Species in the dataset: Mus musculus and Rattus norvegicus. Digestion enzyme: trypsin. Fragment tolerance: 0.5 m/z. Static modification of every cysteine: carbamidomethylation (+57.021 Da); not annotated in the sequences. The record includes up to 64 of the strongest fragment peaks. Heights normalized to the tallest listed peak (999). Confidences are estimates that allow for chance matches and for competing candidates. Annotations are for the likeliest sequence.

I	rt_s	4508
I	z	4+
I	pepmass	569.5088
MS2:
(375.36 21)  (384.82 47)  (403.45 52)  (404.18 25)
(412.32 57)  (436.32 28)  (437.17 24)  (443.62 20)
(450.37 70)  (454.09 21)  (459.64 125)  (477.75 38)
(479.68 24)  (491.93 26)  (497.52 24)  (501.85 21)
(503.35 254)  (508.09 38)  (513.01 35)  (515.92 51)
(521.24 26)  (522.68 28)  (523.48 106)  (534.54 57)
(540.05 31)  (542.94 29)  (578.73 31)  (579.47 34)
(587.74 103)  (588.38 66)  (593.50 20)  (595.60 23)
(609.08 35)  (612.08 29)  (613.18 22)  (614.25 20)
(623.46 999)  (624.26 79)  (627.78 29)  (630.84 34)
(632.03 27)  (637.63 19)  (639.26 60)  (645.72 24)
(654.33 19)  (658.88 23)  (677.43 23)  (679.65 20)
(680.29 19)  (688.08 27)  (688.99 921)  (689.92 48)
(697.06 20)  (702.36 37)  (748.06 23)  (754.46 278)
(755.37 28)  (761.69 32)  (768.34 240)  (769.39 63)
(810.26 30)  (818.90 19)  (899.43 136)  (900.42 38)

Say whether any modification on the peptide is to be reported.
No, none to report.

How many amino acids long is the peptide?
The peptide is 19 residues long.

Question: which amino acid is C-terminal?
Lysine (K)

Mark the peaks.
404.18 = y3 | 459.64 = y11^3+ | 503.35 = y12^3+ | 523.48 = y8^2+ | 587.74 = y9^2+ | 623.46 = y10^2+ | 639.26 = b6 | 688.99 = y11^2+ | 754.46 = b13^2+ or y12^2+ | 768.34 = y6 or b7 | 899.43 = b8 | 900.42 = b8 isotope

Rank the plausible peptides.
DLHAMAEMMAENYHNIWAK 99%

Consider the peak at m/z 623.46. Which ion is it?
m/z 623.46, ion y10^2+, the last 10 residues (AENYHNIWAK), charge 2+.